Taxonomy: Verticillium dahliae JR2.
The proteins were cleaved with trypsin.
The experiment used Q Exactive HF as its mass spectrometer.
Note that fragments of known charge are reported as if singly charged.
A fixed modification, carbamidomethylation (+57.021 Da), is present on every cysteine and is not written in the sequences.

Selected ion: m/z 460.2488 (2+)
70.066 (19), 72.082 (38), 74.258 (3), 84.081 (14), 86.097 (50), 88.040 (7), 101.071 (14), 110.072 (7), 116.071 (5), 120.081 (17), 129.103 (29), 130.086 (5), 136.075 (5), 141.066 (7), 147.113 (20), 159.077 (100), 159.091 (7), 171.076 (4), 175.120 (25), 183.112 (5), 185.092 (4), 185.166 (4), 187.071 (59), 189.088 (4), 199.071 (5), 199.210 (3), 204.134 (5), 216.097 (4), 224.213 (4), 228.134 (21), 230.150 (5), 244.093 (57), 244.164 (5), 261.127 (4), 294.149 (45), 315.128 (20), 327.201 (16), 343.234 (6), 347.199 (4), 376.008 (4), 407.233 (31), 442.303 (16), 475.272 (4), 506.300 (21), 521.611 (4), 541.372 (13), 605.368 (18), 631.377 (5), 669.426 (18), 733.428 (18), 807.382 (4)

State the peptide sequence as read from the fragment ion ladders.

The precursor's neutral mass is 918.483 Da, given m/z 460.2488 and charge 2+.

Beginning at water plus a proton (19.018), read the y ions from the C-terminus:
y1 147.113: +128.095 = K
y2 294.149: +147.036 = M(+15.99)
y3 407.233: +113.084 = L/I
y4 506.300: +99.067 = V
y5 605.368: +99.068 = V
y(n) 733.428: +128.060 = possibly Q, or A + G
Gap from the last y ion to MH+: 186.06 = possibly W, or A + D, or E + G

Start at 1.007 (a proton) and follow the b series from the N-terminus:
b(n) 187.071: +186.064 = possibly W, or A + D, or E + G
b(n) 244.093: +57.022 = G
b(n) 315.128: +71.035 = A

The steps fix [186.064]GAVVLM(+15.99)K, where a mass stands for residues that they leave open. Read L as L or I.

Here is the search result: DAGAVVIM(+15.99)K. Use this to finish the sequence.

- DA: calculated 186.064, observed 186.064
Its calculated mass is 918.484 Da, and the precursor gives 918.483.

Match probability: 0.99
Fragment annotation: 72.082 (immonium V); 84.081 (immonium K-NH3); 86.097 (immonium L/I); 88.040 (a1+); 129.103 (y1-H2O+); 130.086 (y1-NH3+); 147.113 (y1+); 159.077 (a2+); 187.071 (b2+); 216.097 (a3+); 228.134 (int. GAV); 230.150 (y2-CH4SO+); 244.093 (b3+); 261.127 (int. IM(+15.99)); 294.149 (y2+); 315.128 (b4+); 327.201 (int. GAVV); 343.234 (y3-CH4SO+); 407.233 (y3+); 442.303 (y4-CH4SO+); 506.300 (y4+); 541.372 (y5-CH4SO+); 605.368 (y5+); 669.426 (y7-CH4SO+); 733.428 (y7+)